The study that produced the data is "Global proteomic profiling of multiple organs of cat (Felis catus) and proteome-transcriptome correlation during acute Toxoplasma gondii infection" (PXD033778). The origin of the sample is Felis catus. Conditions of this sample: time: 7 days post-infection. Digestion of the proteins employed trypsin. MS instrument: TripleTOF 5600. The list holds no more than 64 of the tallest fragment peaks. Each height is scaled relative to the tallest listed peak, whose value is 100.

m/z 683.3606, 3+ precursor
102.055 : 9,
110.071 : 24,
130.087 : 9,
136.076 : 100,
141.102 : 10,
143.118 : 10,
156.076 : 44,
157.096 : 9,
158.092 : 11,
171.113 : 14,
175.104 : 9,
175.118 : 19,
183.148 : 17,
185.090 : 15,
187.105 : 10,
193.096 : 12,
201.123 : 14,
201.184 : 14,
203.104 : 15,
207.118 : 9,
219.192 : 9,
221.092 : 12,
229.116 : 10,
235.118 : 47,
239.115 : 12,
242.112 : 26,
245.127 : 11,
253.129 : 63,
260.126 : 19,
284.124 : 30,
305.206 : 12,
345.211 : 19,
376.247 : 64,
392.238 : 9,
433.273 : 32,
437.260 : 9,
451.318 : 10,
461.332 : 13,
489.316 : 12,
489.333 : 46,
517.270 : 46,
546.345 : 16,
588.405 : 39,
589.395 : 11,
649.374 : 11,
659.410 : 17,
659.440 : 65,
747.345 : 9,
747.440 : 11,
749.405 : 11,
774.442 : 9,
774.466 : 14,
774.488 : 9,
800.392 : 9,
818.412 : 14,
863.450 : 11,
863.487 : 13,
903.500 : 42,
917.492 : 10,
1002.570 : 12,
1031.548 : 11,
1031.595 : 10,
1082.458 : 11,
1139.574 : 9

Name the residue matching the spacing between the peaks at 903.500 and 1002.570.
gap=99.070; residue=valine (V); residue mass=99.068

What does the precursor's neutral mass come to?
2047.060 Da, from (m/z − 1.00728) × 3.

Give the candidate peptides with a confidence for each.
(itraq8)-QLLDEVEVATEPTGSR
Assignment confidence: 99%

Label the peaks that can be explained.
102.06 immonium E, 158.09 y1-NH3, 175.12 y1, 245.13 y2-NH3, 433.27 b1, 517.27 y5, 546.35 b2, 659.44 b3, 747.35 y7, 774.47 b4, 800.39 y8-H2O, 818.41 y8, 903.50 b5, 1002.57 b6

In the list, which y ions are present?
y1, y5, y7 and y8.